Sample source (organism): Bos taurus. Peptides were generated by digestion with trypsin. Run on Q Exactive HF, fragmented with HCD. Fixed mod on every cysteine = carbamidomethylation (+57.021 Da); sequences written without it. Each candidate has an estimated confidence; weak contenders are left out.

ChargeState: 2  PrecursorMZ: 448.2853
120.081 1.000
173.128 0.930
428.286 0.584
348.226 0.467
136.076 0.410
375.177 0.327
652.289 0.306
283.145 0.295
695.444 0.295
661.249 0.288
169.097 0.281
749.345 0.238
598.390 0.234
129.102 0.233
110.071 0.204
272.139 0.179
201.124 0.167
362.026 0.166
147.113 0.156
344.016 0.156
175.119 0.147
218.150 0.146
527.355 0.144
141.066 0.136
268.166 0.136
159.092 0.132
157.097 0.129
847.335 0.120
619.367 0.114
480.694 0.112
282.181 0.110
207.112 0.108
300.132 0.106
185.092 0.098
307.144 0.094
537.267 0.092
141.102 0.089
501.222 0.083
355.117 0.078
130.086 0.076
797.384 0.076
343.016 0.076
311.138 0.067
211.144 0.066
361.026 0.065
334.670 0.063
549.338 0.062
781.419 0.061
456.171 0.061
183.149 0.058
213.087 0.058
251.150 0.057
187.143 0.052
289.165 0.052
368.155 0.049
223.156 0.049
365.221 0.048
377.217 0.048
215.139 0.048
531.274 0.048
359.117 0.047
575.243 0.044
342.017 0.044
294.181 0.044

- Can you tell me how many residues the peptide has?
  Length: 9 residues.

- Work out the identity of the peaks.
  y1 147.113
y2 218.150
y4 428.286
y5 527.355
y6 598.390
y7 695.444
y7(2+) 348.226
b2 201.124
y1-H2O 129.102
y1-NH3 130.086
a2 173.128
internal-VPA 268.166
internal-PLA 282.181
internal-PAVP 365.221
internal-PAVPLA 549.338

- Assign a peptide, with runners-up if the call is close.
  TVPAVPLAK, 0.99